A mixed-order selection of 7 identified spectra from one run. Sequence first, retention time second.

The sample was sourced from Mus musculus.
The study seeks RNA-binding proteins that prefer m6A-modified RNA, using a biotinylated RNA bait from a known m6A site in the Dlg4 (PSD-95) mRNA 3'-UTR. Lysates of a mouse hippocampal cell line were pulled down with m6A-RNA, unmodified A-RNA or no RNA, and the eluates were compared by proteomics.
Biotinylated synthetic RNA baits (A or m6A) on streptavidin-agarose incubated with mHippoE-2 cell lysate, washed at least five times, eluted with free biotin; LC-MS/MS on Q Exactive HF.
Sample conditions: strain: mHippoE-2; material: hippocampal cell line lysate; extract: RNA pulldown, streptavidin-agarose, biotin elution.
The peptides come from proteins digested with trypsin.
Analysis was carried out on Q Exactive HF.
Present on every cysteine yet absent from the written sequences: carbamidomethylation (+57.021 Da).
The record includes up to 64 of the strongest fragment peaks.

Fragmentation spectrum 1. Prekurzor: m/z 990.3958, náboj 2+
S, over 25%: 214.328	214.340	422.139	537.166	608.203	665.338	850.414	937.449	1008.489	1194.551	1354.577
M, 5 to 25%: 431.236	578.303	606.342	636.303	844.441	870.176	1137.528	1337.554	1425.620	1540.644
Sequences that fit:
#1 EYM[+15.9949]DACGEASGQSFQQR	99%
Fragment annotation:
y3	431.236
y4	578.303
y5	665.338
y7	850.414
y8	937.449
y9	1008.489
y10	1137.528
y11	1194.551
y12	1354.577
y13	1425.620
y14	1540.644
y12-NH3	1337.554
b3-H2O	422.139
b4-H2O	537.166
b5-H2O	608.203
Recorded at 39.3 min

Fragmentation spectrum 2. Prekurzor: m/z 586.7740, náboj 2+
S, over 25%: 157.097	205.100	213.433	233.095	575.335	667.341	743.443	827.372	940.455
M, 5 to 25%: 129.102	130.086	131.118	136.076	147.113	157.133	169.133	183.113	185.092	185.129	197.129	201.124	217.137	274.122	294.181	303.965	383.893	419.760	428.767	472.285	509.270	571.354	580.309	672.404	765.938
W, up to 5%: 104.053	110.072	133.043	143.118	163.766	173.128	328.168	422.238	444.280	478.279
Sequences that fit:
#1 TMLCSASQFK	99%
Fragment annotation:
y1	147.113
y2	294.181
y3	422.238
y4	509.270
y5	580.309
y6	667.341
y7	827.372
y8	940.455
b2	233.095
y1-H2O	129.102
y1-NH3	130.086
b3-H2O	328.168
a2	205.100
internal LC	274.122
Imm-M	104.053
Imm-C(cam)	133.043
Recorded at 48.7 min

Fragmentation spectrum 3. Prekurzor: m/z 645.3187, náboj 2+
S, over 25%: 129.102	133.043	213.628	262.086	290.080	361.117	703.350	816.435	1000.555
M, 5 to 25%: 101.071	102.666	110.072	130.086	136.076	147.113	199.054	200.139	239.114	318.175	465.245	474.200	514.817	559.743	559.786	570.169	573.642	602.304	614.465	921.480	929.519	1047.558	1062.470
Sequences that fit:
#1 CEAIITHFNGK	99%
Fragment annotation:
y1	147.113
y3	318.175
y4	465.245
y5	602.304
y6	703.350
y7	816.435
y8	929.519
y9	1000.555
b2	290.080
b3	361.117
b4	474.200
y1-H2O	129.102
y1-NH3	130.086
a1	133.043
a2	262.086
internal TH	239.114
Imm-H	110.072
Recorded at 46.2 min

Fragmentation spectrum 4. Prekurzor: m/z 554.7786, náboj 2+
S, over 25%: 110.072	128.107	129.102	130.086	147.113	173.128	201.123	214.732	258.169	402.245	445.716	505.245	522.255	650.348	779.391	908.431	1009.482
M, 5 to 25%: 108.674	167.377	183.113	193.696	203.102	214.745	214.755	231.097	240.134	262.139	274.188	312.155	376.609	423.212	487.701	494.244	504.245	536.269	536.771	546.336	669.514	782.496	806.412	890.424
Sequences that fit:
#1 VTEEKPYDK	99%
Fragment annotation:
y1	147.113
y2	262.139
y4	522.255
y5	650.348
y6	779.391
y7	908.431
y8	1009.482
y8++	505.245
b2	201.123
y1-H2O	129.102
y1-NH3	130.086
y4-H2O	504.245
y7-H2O	890.424
y7-H2O++	445.716
b2-H2O	183.113
b3-H2O	312.155
a2	173.128
internal TE-CO	203.102
internal TE	231.097
Recorded at 28.5 min

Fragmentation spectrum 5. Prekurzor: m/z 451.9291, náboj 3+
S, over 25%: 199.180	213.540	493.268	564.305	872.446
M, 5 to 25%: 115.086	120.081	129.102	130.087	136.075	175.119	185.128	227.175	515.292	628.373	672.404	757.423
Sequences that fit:
#1 LLAAIDEIDRPK	99%
Fragment annotation:
y4	515.292
y5	628.373
y6	757.423
y7	872.446
y8++	493.268
y10++	564.305
b2	227.175
y1-H2O	129.102
y1-NH3	130.087
a2	199.180
internal LA	185.128
Recorded at 60.6 min

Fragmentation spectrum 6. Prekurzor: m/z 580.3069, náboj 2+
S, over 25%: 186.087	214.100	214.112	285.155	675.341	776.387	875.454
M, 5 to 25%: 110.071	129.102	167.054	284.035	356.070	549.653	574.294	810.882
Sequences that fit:
#1 ANVVTTPSTNR	99%
Fragment annotation:
y5	574.294
y6	675.341
y7	776.387
y8	875.454
b2	186.087
b3	285.155
Recorded at 35.5 min

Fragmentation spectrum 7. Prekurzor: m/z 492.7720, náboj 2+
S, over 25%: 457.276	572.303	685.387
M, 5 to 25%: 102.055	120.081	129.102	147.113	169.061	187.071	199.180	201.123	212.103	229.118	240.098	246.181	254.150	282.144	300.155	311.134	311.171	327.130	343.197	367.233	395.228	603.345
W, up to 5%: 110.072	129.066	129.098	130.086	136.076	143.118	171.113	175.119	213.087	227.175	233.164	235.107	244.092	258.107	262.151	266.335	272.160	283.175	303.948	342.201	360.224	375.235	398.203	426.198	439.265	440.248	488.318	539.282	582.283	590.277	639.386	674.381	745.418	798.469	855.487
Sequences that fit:
#1 EGLLDPNVK	99%
Fragment annotation:
y1	147.113
y2	246.181
y3	360.224
y4	457.276
y5	572.303
y6	685.387
y6++	343.197
y7	798.469
y8	855.487
b2	187.071
b3	300.155
y1-H2O	129.102
y1-NH3	130.086
y4-H2O	439.265
y4-NH3	440.248
b2-H2O	169.061
b3-H2O	282.144
b4-H2O	395.228
a1	102.055
a3	272.160
internal GL-CO	143.118
internal GL	171.113
internal LL-CO	199.180
internal LD-CO	201.123
internal PN	212.103
internal DP	213.087
internal LL	227.175
internal LD	229.118
internal PNV	311.171
internal DPN	327.130
internal LLD	342.201
internal DPNV	426.198
Recorded at 52.0 min